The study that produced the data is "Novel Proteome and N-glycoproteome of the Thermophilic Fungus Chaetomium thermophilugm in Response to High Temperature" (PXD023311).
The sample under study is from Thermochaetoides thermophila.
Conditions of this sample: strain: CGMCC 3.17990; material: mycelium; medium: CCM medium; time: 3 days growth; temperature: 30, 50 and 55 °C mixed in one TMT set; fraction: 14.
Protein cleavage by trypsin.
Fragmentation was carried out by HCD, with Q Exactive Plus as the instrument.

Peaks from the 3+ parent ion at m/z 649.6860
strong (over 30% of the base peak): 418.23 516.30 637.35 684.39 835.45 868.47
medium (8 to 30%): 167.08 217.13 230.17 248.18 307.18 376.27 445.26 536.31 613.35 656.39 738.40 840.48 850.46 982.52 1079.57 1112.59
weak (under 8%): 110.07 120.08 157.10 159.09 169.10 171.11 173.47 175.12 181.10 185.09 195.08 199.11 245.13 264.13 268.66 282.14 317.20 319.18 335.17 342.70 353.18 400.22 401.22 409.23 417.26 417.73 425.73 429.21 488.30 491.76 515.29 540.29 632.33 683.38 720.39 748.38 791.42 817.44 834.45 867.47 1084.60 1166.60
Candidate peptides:
1. [TMT6plex]-SGAAPAPSPFPTTC[Carbamidomethyl]K[TMT6plex], 99%
Theoretical neutral mass: 1946.0337 Da
Share of listed intensity explained: 90%
Bond coverage: 13 of 14
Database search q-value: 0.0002
Protein match: Glucoamylase (CTHT_0002240, G0RZA2)
Location: 546-560
Species: Chaetomium thermophilum
Observed mass: 1946.036 Da
Residues the ladder does not order: G2-A3
Peak annotations: 835.45: y5; 684.39: b6; 516.30: b4; 418.23: y5++; 868.47: b8; 637.35: y3; 738.40: y4; 217.13: int PF-CO; 656.39: a6; 536.31: y2; 850.46: b8-H2O; 445.26: b3; 1079.57: y7; 230.17: whole tag; 376.27: y1; 982.52: y6; 840.48: a8; 613.35: b5; 1112.59: b10; 167.08: int PS-H2O; 245.13: int PF; 185.09: int PS; 817.44: y5-H2O; 1084.60: a10; 488.30: a4; 199.11: int PT; 171.11: int PT-CO; 157.10: int PS-CO; 282.14: int PSP; 540.29: y7++; 1166.60: y8; 417.26: a3; 264.13: int PSP-H2O; 429.21: int PSPF; 491.76: y6++; 720.39: y4-H2O; 317.20: b1; 409.23: y5-H2O++; 169.10: int AP; 632.33: y9++; 181.10: int PT-H2O; 120.08: imm(F); 353.18: int PAPS; 268.66: y2++; 319.18: y3++